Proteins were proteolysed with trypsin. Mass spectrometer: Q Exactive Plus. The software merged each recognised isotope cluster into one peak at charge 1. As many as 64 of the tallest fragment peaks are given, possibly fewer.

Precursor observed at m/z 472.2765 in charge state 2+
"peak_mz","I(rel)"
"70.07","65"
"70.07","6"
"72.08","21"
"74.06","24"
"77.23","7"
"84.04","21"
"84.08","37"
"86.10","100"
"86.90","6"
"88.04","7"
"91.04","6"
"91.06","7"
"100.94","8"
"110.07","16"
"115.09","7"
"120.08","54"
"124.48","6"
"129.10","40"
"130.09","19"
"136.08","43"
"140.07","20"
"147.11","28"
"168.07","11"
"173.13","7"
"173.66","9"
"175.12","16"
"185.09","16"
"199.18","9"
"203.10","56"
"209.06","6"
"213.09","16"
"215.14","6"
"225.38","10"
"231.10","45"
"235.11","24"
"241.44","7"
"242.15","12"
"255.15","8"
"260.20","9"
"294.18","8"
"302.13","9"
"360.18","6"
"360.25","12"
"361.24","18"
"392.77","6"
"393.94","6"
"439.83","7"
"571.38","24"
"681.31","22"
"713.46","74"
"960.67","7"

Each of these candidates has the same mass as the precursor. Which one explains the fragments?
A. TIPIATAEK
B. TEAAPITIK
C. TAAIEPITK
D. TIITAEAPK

Which one? B, TEAAPITIK.

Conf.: 0.99
Assignments: y1 +K 147.11; y2 +I 260.20; y3 +T 361.24; y5 +PI 571.38; y7 +AA 713.46; b2 +TE 231.10; b3 +A 302.13; y1-H2O 129.10; y1-NH3 130.09; b2-H2O 213.09; a1 74.06; a2 203.10; internal IT 215.14; P immonium 70.07; E-H2O immonium 84.04; K-NH3 immonium 84.08; L/I immonium 86.10